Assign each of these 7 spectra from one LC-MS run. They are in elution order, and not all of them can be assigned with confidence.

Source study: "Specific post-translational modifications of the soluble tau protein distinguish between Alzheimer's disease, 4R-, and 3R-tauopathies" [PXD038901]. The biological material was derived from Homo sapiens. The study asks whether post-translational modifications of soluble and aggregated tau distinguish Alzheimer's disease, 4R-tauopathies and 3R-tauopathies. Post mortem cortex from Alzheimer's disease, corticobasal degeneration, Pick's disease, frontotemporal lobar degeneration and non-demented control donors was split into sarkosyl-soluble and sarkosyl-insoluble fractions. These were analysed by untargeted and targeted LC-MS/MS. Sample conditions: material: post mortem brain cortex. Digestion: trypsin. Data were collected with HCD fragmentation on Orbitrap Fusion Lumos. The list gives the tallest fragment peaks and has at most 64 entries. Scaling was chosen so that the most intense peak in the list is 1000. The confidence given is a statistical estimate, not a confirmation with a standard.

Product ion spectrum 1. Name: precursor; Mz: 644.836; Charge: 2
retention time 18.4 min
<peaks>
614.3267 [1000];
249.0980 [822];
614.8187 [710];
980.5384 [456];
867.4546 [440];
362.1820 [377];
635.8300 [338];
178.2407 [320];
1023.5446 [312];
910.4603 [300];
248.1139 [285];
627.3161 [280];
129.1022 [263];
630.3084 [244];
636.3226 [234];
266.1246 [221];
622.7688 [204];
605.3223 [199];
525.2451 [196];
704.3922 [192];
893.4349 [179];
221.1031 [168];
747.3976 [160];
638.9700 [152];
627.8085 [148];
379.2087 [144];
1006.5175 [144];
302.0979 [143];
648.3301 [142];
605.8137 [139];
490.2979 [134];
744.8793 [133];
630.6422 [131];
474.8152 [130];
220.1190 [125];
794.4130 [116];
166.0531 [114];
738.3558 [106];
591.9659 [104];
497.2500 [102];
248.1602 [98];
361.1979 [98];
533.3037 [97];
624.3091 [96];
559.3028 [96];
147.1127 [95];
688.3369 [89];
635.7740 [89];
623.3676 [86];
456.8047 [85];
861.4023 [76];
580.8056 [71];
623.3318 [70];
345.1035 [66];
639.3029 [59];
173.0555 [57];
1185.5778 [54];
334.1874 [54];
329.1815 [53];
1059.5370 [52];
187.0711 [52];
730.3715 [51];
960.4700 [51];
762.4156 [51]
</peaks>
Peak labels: 147.1127 y1 +K | 248.1602 y2 +T | 533.3037 y4 +K[Carbamyl]N | 648.3301 y5 +D | 747.3976 y6 +V | 910.4603 y7 +Y | 1023.5446 y8 +L | 580.8056 y9++ +H | 266.1246 b2 +QH | 379.2087 b3 +L | 129.1022 y1-H2O | 730.3715 y6-NH3 | 893.4349 y7-NH3 | 1006.5175 y8-NH3 | 248.1139 b2-H2O | 249.0980 b2-NH3 | 361.1979 b3-H2O | 362.1820 b3-NH3 | 525.2451 b4-NH3 | 623.3318 b5-H2O | 624.3091 b5-NH3 | 738.3558 b6-H2O | 635.8300 parent-H2O++ | 636.3226 parent-NH3++
First choice: QHLYVDK[Carbamyl]NTK [80%] / other [20%]

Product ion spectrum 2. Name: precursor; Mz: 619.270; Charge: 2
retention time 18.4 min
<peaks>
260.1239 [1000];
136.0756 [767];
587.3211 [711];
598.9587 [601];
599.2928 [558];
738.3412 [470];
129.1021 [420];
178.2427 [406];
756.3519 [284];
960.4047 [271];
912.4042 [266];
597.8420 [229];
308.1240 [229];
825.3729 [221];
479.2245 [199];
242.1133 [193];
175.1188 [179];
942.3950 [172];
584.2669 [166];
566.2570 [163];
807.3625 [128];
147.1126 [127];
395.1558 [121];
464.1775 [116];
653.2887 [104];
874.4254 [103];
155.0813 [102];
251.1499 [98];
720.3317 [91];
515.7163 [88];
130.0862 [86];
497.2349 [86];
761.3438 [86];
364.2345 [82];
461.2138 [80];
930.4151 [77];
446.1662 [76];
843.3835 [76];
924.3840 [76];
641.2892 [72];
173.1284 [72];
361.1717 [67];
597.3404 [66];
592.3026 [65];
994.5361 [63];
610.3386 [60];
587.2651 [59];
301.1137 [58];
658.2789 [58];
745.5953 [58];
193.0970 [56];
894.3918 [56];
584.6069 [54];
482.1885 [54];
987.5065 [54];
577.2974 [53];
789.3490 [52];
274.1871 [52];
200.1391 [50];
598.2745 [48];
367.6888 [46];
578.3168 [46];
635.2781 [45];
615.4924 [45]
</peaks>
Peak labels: 260.1239 y3 +PGS | 361.1717 y4 +T | 756.3519 y9 | 843.3835 y10 +S | 930.4151 y11 +S | 308.1240 b3 +SGY | 395.1558 b4 +S | 482.1885 b5 +S | 242.1133 y3-H2O | 497.2349 y6-H2O | 584.2669 y7-H2O | 641.2892 y8-H2O | 738.3412 y9-H2O | 825.3729 y10-H2O | 912.4042 y11-H2O | 464.1775 b5-H2O | 960.4047 b11-H2O | 155.0813 int. PG | 136.0756 imm Y
First choice: SGYSSPGSPGTPGS [90%]

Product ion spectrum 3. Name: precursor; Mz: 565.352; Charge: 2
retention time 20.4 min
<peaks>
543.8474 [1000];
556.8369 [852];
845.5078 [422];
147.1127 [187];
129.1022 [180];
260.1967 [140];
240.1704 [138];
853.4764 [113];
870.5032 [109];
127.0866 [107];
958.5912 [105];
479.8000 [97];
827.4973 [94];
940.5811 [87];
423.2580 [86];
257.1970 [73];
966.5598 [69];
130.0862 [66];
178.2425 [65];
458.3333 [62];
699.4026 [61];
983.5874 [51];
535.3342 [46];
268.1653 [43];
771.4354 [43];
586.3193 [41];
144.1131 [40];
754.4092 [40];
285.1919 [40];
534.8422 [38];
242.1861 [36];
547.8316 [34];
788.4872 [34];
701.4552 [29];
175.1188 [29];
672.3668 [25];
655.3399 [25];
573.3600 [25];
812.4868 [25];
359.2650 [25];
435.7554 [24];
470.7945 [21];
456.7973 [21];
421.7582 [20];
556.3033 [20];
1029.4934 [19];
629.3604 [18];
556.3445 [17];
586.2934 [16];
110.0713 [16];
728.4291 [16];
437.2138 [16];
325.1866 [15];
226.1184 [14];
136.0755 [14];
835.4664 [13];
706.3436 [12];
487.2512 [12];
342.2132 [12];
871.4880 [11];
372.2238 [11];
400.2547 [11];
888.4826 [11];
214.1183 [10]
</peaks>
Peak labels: 147.1127 y1 +K | 260.1967 y2 +I | 359.2650 y3 +V | 458.3333 y4 +V | 573.3600 y5 +D | 701.4552 y6 +K | 788.4872 y7 +S | 845.5078 y8 +G | 423.2580 y8++ | 958.5912 y9 +L | 479.8000 y9++ | 285.1919 b2 +[Carbamyl]-KL | 342.2132 b3 +G | 672.3668 b6 +SKD | 771.4354 b7 +V | 870.5032 b8 +V | 435.7554 b8++ | 983.5874 b9 +I | 129.1022 y1-H2O | 130.0862 y1-NH3 | 242.1861 y2-H2O | 827.4973 y8-H2O | 940.5811 y9-H2O | 470.7945 y9-H2O++ | 268.1653 b2-NH3 | 325.1866 b3-NH3 | 655.3399 b6-NH3 | 754.4092 b7-NH3 | 853.4764 b8-NH3 | 966.5598 b9-NH3 | 144.1131 a1 | 257.1970 a2 | 556.3445 parent-H2O++ | 556.8369 parent-NH3++
First choice: [Carbamyl]-KLGSKDVVIK [65%] / K[Carbamyl]LGSKDVVIK [25%]
The doubt is over which residue is modified.

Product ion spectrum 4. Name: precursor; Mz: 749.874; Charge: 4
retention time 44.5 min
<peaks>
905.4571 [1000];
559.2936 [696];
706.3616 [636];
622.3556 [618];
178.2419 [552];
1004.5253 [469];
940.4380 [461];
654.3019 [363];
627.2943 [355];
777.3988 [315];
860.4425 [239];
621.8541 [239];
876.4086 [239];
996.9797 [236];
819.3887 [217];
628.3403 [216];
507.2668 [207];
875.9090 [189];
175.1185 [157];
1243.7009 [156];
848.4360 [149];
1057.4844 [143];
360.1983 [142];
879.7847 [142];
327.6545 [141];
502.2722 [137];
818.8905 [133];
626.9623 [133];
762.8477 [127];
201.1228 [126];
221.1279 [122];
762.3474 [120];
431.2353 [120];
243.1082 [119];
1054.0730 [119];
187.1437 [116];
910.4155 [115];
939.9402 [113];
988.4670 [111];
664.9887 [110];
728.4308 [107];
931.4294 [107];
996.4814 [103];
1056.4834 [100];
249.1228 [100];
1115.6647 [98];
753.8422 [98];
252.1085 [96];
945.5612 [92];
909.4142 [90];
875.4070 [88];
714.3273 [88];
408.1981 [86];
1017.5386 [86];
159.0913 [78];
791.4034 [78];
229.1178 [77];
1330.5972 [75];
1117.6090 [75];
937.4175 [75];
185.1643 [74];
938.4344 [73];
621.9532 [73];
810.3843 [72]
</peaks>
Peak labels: 175.1185 y1 +R | 360.1983 y3 +GQ | 431.2353 y4 +A | 502.2722 y5 +A | 559.2936 y6 +G | 706.3616 y7 +F | 777.3988 y8 +A | 848.4360 y9 +A | 905.4571 y10 +G | 1004.5253 y11 +V | 1117.6090 y12 +L | 252.1085 b2 +NH | 408.1981 b4 +GV | 507.2668 b5 +V | 654.3019 b6 +M[Oxidation] | 327.6545 b6++ | 937.4175 b9 +PDA | 762.3474 b14++ | 818.8905 b15++ +L | 875.9090 b16++ +N | 939.9402 b17++ +Q | 626.9623 b17+++ | 996.4814 b18++ +L | 931.4294 b17-NH3++ | 243.1082 int. NQ | 627.2943 b17+++ isotope | 762.8477 b14++ isotope | 819.3887 b15++ isotope | 876.4086 b16++ isotope | 940.4380 b17++ isotope | 996.9797 b18++ isotope
First choice: NHGVVM[Oxidation]PDANKENTLNQLVGAAFGAAGQR with an M+1 precursor [75%] / NHGVVM[Oxidation]PDANKENTLN[Deamidated]QLVGAAFGAAGQR [10%] / other [15%]

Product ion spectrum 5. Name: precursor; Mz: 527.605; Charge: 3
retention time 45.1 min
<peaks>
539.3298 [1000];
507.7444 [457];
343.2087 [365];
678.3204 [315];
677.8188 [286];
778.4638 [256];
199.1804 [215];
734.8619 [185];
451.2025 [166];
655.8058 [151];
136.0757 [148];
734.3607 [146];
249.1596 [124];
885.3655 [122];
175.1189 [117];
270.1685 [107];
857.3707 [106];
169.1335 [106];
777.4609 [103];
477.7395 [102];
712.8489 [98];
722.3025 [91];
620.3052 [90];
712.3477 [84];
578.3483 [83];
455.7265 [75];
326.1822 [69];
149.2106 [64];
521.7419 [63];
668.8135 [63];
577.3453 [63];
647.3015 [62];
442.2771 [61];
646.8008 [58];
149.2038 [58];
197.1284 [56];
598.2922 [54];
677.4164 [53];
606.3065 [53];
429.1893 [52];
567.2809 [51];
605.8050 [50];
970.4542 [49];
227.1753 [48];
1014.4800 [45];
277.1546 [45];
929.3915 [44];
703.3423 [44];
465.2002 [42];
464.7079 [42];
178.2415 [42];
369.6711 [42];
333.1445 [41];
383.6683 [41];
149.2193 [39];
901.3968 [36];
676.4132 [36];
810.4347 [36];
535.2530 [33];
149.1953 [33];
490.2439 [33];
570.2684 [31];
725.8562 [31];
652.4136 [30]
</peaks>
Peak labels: 175.1189 y1 +R | 343.2087 y3 +PA | 442.2771 y4 +V | 539.3298 y5 +P | 270.1685 y5++ | 652.4136 y6 +I | 535.2530 y9++ +D[Cation:Ca]TY | 620.3052 y11++ +AV | 677.8188 y12++ +D | 734.3607 y13++ +L | 227.1753 b2 +LL | 929.3915 b8 | 326.1822 y3-NH3 | 668.8135 y12-H2O++ | 199.1804 a2 | 901.3968 a8 | 169.1335 int. PV-CO | 197.1284 int. PV | 249.1596 int. YI-CO | 277.1546 int. YI | 136.0757 imm Y | 678.3204 y12++ isotope | 734.8619 y13++ isotope
First choice: LLDAVDTYIPVPAR + a calcium ion in place of two protons (+37.947 Da) (site open) [90%]

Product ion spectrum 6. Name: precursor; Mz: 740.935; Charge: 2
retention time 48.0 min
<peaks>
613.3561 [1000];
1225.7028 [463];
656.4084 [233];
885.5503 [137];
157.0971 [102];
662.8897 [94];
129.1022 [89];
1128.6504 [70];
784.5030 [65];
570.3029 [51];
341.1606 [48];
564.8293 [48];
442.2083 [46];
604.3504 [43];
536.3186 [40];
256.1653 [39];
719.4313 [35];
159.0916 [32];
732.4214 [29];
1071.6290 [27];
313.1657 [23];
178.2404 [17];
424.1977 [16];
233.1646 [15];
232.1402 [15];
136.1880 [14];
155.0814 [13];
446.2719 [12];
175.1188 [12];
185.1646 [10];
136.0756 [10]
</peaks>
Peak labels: 175.1188 y1 +R | 232.1402 y2 +G | 446.2719 y4 +TI | 656.4084 y6 +PI | 784.5030 y7 +K | 885.5503 y8 +T | 1071.6290 y9 +W | 536.3186 y9++ | 1128.6504 y10 +G | 564.8293 y10++ | 1225.7028 y11 +P | 613.3561 y11++ | 662.8897 y12++ +V | 157.0971 b1 +[Carbamyl]-L | 256.1653 b2 +V | 604.3504 y11-H2O++ | 129.1022 a1 | 732.4214 parent-NH3++ | 155.0814 int. PG | 341.1606 int. PGW | 442.2083 int. PGWT | 570.3029 int. PGWTK | 159.0916 imm W
First choice: [Carbamyl]-LVPGWTKPITIGR [85%] / other [15%]

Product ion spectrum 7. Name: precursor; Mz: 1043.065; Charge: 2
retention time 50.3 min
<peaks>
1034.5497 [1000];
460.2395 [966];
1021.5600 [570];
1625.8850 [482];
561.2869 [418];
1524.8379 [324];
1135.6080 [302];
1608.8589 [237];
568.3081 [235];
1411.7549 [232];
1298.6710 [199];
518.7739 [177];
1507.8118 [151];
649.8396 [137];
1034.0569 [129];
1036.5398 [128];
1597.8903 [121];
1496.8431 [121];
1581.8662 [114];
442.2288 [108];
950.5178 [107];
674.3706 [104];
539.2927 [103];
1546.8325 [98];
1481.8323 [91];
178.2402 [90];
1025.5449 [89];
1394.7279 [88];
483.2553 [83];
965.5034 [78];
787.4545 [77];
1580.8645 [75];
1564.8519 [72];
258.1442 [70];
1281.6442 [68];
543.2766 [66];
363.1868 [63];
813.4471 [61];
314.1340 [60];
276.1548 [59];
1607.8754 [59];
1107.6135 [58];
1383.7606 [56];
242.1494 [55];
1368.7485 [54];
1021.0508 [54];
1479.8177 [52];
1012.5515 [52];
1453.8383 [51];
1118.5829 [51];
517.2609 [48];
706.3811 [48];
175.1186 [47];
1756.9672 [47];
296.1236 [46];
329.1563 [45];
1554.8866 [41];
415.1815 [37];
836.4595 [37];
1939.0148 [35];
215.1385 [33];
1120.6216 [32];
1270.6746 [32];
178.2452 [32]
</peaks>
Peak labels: no assignments
First choice: not identified